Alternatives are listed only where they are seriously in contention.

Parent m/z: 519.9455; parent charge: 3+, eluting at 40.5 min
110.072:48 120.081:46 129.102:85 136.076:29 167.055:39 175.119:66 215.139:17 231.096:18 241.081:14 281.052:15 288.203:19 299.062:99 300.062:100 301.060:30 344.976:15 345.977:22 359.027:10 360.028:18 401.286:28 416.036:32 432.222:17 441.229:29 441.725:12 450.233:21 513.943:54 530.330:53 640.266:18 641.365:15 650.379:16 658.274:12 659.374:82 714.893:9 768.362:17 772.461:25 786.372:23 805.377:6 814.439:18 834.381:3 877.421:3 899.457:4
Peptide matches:
1) EEQRDKLEEILR - confident
Molecular formula: C65H112N20O24
Calculated mass: 1556.8158 Da
Precursor error: -0.7 ppm
Backbone bonds with an ion: 9 of 11
Protein: U2 snRNP-associated SURP motif-containing protein (U2surp, Q6NV83)
Position in protein: 536-547
Organism: Mus musculus
Neutral mass: 1556.815 Da
Residues the ladder does not order: Q3-D5
Annotation:
110.072 48 ?
120.081 46 ?
129.102 85 ?
136.076 29 ?
167.055 39 ?
175.119 66 y1
215.139 17 ?
231.096 18 a2
241.081 14 b2-H2O
281.052 15 ?
288.203 19 y2
299.062 99 ?
300.062 100 ?
301.060 30 ?
344.976 15 ?
345.977 22 ?
359.027 10 ?
360.028 18 ?
401.286 28 y3
416.036 32 ?
432.222 17 ?
441.229 29 b7-H2O²⁺
441.725 12 b7-NH3²⁺
450.233 21 b7²⁺
513.943 54 precursor-H2O³⁺
530.330 53 y4
640.266 18 b5-H2O
641.365 15 y5-H2O
650.379 16 y10²⁺
658.274 12 b5
659.374 82 y5
714.893 9 y11²⁺
768.362 17 b6-H2O
772.461 25 y6
786.372 23 b6
805.377 6 ?
814.439 18 ?
834.381 3 ?
877.421 3 ?
899.457 4 b7

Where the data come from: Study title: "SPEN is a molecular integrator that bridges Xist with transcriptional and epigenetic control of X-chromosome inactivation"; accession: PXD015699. The sample comes from Mus musculus. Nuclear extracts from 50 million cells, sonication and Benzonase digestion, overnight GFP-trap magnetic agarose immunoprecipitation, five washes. Sample details: material: nuclear extract; extract: GFP-trap immunoprecipitate. Proteins were subjected to digestion with trypsin. Instrument: Q Exactive HF-X (fragmentation by HCD).